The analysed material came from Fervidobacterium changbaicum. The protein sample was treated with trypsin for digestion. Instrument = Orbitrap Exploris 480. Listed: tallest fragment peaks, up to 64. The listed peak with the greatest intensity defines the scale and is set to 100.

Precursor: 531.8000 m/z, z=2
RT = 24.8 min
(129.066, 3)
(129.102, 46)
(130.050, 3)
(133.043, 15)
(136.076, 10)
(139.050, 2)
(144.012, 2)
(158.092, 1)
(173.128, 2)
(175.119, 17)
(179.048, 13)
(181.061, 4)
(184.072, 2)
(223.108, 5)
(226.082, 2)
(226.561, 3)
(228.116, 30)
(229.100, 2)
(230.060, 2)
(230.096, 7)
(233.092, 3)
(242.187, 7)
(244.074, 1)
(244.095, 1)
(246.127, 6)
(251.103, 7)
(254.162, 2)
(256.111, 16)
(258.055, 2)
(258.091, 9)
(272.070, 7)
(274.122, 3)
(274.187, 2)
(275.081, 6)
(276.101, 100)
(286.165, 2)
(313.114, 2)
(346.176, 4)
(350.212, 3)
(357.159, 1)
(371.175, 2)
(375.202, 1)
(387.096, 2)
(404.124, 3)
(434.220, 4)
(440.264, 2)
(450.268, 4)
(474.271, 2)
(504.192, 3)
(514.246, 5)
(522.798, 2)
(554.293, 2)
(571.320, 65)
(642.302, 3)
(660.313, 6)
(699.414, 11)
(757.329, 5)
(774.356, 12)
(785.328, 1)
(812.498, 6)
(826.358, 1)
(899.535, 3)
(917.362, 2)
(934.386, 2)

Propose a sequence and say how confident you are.
YSLKPVAER
Certainty: almost certain, 99%
Runners-up: none

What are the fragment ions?
immonium Y 136.076
y1-NH3 158.092
y1 175.119
a2 223.108
b2-H2O 233.092
b2 251.103
y5 2+ 286.165
b3-H2O 346.176
y6 2+ 350.212
y3 375.202
y8 2+ 450.268
y4 474.271
parent-H2O 2+ 522.798
y5-NH3 554.293
y5 571.320
y6 699.414
y7 812.498
y8 899.535

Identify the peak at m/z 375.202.
The peak at m/z 375.202 is the ion y3, which here means the last 3 residues (AER), charge 1+.

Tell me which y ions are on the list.
y1, y3, y4, y5, y6, y7 and y8.